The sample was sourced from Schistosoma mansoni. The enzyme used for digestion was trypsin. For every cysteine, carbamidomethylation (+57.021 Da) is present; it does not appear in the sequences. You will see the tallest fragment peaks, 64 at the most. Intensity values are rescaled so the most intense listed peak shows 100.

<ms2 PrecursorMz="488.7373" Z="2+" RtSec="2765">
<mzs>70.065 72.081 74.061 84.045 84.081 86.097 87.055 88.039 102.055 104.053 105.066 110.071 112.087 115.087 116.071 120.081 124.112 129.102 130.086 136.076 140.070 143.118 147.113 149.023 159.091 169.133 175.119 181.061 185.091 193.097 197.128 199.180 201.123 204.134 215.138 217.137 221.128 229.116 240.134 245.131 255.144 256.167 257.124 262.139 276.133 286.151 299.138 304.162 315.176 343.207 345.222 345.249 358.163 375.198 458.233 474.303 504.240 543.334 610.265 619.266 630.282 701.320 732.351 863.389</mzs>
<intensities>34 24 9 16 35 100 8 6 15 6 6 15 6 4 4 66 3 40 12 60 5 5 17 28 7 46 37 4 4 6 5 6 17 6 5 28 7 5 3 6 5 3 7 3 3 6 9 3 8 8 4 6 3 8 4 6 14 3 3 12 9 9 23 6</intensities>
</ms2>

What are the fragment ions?
  175.12 y1 +R
  304.16 y2 +E
  375.20 y3 +A
  504.24 y4 +E
  619.27 y5 +D
  732.35 y6 +L
  863.39 y7 +M
  245.13 b2 +LM
  286.15 y2-18
  358.16 y6-17^2
  217.14 a2
  84.05 Imm-E-18
  86.10 Imm-L/I
  88.04 Imm-D
  102.06 Imm-E
  104.05 Imm-M
  112.09 Imm-R-17

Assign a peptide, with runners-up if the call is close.
LMLDEAER
Certainty: 90%

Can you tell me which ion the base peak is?
What appears at m/z 86.097 is Imm-L/I, namely the immonium ion of leucine or isoleucine.